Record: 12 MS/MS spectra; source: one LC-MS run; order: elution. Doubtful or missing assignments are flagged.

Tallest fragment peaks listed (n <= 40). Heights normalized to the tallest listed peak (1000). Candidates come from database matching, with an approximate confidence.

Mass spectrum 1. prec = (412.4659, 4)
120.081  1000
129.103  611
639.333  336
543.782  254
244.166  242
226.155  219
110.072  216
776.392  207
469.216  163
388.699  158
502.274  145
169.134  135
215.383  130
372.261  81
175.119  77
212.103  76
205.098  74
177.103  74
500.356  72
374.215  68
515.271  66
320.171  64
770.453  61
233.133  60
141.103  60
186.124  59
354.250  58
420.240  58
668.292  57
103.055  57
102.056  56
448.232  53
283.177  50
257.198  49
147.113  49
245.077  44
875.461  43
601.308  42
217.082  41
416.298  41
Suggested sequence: M[Oxidation]LGKDEDENVKKPK
Estimated confidence: 90%
Competing matches: -
Precursor mass error: -0.0 ppm
Interpreted peaks: imm E = 102.06, y1-H2O = 129.10, y1 = 147.11, y2-H2O = 226.16, a2 = 233.13, y2 = 244.17, y3-H2O = 354.25, y3 = 372.26, y4 = 500.36, y10²⁺ = 601.31

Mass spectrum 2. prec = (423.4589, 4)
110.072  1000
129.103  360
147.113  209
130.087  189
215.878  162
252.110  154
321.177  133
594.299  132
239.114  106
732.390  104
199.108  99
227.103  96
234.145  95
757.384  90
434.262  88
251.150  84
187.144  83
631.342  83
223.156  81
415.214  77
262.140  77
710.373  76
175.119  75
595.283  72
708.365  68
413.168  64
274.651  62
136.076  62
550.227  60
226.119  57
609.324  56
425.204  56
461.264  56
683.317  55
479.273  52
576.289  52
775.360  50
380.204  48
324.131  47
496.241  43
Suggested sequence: HNKVDNPEADHLSSK
Estimated confidence: 99%
Competing matches: -
Precursor mass error: -0.3 ppm
Interpreted peaks: imm H = 110.07, y1-H2O = 129.10, y1-NH3 = 130.09, y1 = 147.11, int(PE-CO) = 199.11, int(HL-CO) = 223.16, int(PE) = 227.10, y2 = 234.15, int(HL) = 251.15, b2 = 252.11, y3 = 321.18, int(ADH) = 324.13, b3 = 380.20, int(PEAD) = 413.17, y4 = 434.26, b4-H2O = 461.26, b4 = 479.27, int(PEADH) = 550.23, b5-H2O = 576.29, b5 = 594.30, y7 = 757.38

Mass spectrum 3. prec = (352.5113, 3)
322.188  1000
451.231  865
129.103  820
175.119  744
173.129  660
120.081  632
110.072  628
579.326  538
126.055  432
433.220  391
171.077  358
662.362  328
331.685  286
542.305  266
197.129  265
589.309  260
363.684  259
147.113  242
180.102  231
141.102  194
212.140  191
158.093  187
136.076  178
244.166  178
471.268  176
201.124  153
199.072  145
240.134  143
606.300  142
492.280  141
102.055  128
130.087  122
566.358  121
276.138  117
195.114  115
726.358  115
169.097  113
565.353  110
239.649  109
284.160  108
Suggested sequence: ESIM[Oxidation]KEFR
Estimated confidence: 99%
Competing matches: -
Precursor mass error: +0.3 ppm
Interpreted peaks: a1 = 102.06, imm F = 120.08, y1-NH3 = 158.09, int(SI-CO) = 173.13, y1 = 175.12, b2-H2O = 199.07, int(SI) = 201.12, int(M[Oxidation]K) = 276.14, y2 = 322.19, y5-CH4SO²⁺ = 331.69, y5²⁺ = 363.68, y3-H2O = 433.22, y3 = 451.23, y4 = 579.33, y5-CH4SO = 662.36, y5 = 726.36

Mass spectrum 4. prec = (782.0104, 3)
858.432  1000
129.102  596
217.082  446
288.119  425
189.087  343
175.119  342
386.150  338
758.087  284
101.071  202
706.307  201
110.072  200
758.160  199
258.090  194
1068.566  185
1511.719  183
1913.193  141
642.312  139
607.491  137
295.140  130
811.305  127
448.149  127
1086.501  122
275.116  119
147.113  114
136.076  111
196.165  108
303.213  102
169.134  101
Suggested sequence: SEAC[Carbamidomethyl]PC[Carbamidomethyl]QPDSGSPLPAEEEKR
Estimated confidence: 90%
Competing matches: -
Precursor mass error: -0.6 ppm
Interpreted peaks: imm Q = 101.07, y1 = 175.12, a2 = 189.09, b2 = 217.08, int(C[Carbamidomethyl]P) = 258.09, b3 = 288.12, y2 = 303.21, int(PC[Carbamidomethyl]Q) = 386.15, b4 = 448.15, y7 = 858.43, y9 = 1068.57, y14 = 1511.72

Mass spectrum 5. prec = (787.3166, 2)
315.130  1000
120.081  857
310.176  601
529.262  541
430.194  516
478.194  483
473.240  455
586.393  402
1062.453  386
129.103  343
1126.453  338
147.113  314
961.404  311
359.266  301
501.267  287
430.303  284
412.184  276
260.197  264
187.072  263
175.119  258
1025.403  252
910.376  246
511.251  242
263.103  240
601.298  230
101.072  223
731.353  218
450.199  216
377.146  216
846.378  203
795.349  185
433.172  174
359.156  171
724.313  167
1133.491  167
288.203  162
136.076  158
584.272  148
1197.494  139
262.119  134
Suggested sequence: GGFDATDDAC[Carbamidomethyl]M[Oxidation]ELR
Estimated confidence: 99%
Competing matches: -
Precursor mass error: +0.1 ppm
Interpreted peaks: imm F = 120.08, y1 = 175.12, b3 = 262.12, y2 = 288.20, b4 = 377.15, y5 = 724.31, y6-CH4SO = 731.35, y6 = 795.35, y7-CH4SO = 846.38, y7 = 910.38, y8-CH4SO = 961.40, y8 = 1025.40, y9-CH4SO = 1062.45, y9 = 1126.45, y10-CH4SO = 1133.49, y10 = 1197.49

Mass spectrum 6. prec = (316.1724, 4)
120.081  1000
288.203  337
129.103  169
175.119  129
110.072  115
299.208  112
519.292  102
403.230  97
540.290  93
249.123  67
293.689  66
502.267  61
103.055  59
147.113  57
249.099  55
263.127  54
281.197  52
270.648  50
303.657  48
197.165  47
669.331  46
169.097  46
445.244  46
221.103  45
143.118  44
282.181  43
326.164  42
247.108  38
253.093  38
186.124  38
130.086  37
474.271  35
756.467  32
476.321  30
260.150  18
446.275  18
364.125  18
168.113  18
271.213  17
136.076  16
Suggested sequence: KGLFFEHDLR
Estimated confidence: 99%
Competing matches: -
Precursor mass error: -0.8 ppm
Interpreted peaks: imm H = 110.07, imm F = 120.08, b2-H2O = 168.11, b2-NH3 = 169.10, y1 = 175.12, b2 = 186.12, int(HD) = 253.09, y4²⁺ = 270.65, a3 = 271.21, b3-H2O = 281.20, b3-NH3 = 282.18, y2 = 288.20, b3 = 299.21, y5-H2O²⁺ = 326.16, y3 = 403.23, b4 = 446.28, y4 = 540.29, y5 = 669.33

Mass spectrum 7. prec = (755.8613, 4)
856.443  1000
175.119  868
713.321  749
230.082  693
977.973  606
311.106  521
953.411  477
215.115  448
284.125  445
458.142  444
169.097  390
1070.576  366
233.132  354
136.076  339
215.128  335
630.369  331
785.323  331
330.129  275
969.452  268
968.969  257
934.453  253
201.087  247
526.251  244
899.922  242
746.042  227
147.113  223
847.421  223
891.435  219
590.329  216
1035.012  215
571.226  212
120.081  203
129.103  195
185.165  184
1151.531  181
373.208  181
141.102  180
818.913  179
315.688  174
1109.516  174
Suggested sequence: YM[Oxidation]M[Oxidation]IVDPAISSSGPAGSYRPYDEGLRR
Estimated confidence: 90%
Competing matches: -
Precursor mass error: -0.2 ppm
Interpreted peaks: imm Y = 136.08, int(PA-CO) = 141.10, int(PA) = 169.10, y1 = 175.12, int(DPA) = 284.13, b2 = 311.11, y5²⁺ = 315.69, b3 = 458.14, b4 = 571.23, y5 = 630.37, y21³⁺ = 746.04, b6 = 785.32, y14²⁺ = 818.91, y15²⁺ = 847.42, y7-NH3 = 891.44, y17²⁺ = 934.45, b8 = 953.41, y18-H2O²⁺ = 968.97, y18-NH3²⁺ = 969.45, y18²⁺ = 977.97

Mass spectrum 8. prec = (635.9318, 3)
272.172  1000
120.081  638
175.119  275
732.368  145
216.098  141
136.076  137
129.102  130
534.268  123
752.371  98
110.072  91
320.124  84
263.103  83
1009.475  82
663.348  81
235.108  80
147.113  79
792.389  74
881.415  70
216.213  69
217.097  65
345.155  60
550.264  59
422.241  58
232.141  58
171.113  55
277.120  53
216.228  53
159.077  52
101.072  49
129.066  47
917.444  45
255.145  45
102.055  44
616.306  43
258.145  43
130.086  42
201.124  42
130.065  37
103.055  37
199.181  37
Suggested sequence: DASM[Oxidation]QDSDTFEIYDPR
Estimated confidence: 90%
Competing matches: -
Precursor mass error: +0.1 ppm
Interpreted peaks: imm Q = 101.07, imm E = 102.06, imm F = 120.08, imm Y = 136.08, a2 = 159.08, y1 = 175.12, y2-NH3 = 255.15, y2 = 272.17, int(FE) = 277.12, y4 = 550.26, y5 = 663.35, y6 = 792.39

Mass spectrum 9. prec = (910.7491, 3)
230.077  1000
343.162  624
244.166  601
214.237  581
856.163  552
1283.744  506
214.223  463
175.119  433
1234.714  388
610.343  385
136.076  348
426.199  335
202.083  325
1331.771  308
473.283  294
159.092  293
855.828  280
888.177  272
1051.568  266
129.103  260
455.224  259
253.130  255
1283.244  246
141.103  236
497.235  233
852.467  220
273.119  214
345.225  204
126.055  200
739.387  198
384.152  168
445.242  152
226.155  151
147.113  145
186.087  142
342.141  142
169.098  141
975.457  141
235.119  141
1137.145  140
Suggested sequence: NDITAWQEC[Carbamidomethyl]VNNSM[Oxidation]AQLEHQAVR
Estimated confidence: 90%
Competing matches: -
Precursor mass error: -1.1 ppm
Interpreted peaks: imm W = 159.09, y1 = 175.12, a2 = 202.08, b2 = 230.08, b3 = 343.16, y3 = 345.23, b4-H2O = 426.20, y4 = 473.28, b5-H2O = 497.24, y5 = 610.34, y6 = 739.39, y7 = 852.47, y9 = 1051.57

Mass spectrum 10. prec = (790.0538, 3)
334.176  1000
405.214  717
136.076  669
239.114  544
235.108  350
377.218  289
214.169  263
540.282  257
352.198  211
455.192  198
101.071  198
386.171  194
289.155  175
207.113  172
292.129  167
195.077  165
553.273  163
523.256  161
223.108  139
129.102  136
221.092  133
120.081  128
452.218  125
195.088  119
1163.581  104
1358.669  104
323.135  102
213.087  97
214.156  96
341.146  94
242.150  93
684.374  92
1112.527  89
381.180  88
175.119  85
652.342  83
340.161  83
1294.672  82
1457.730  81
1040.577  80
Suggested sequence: ETQPGGQNVVFVDEGEM[Oxidation]IFKK
Estimated confidence: 60%
Competing matches: -
Interpreted peaks: imm Q = 101.07, imm F = 120.08, y1-H2O = 129.10, b2-H2O = 213.09, b3-H2O = 341.15, y9 = 1112.53, y11-CH4SO = 1294.67, y11 = 1358.67, y12 = 1457.73

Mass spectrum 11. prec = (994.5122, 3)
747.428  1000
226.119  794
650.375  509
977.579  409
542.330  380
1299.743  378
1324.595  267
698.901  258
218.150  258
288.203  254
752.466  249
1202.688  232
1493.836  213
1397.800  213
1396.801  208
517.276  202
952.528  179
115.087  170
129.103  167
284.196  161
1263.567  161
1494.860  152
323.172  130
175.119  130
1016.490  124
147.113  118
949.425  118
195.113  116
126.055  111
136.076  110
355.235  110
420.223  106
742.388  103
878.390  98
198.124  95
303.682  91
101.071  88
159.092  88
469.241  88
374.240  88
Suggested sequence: YAGEESLQAWGAPQPPPPQPQPLPAGVAK
Estimated confidence: 90%
Competing matches: -
Precursor mass error: +2.2 ppm
Interpreted peaks: imm Q = 101.07, y1-H2O = 129.10, imm Y = 136.08, y1 = 147.11, imm W = 159.09, int(PP) = 195.11, int(PQ-CO) = 198.12, y2 = 218.15, int(PQ) = 226.12, int(PQP) = 323.17, y4 = 374.24, int(PQPP) = 420.22, int(PQPPP) = 517.28, y6 = 542.33, y13²⁺ = 650.38, y14²⁺ = 698.90, y15²⁺ = 747.43, y8 = 752.47, b8 = 878.39, b9 = 949.43, y10 = 977.58, y12 = 1202.69, b12 = 1263.57, y13 = 1299.74, y14 = 1396.80, y14 iso1 = 1397.80, y15 = 1493.84

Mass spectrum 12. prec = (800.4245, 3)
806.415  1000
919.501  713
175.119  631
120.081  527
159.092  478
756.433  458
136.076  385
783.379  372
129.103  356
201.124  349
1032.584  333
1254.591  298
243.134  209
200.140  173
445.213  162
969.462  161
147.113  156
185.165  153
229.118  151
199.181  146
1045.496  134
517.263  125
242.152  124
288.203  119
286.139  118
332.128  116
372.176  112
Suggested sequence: IPC[Carbamidomethyl]VNAQWLGDILLGNFEALR
Estimated confidence: 90%
Competing matches: -
Precursor mass error: +2.1 ppm
Interpreted peaks: imm F = 120.08, imm W = 159.09, y1 = 175.12, int(DI-CO) = 201.12, int(DI) = 229.12, int(LGD) = 286.14, y2 = 288.20, b7 = 783.38, y7 = 806.42, y8 = 919.50, b8 = 969.46, y9 = 1032.58, b11 = 1254.59

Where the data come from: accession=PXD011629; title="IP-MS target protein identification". Experimental condition: material: SDS-PAGE gel band of immunoprecipitate; treatment: immunoprecipitation with monoclonal antibody; extract: antibody pull-down, in-gel digest. The peptides result from digestion with trypsin. Fragmented using HCD.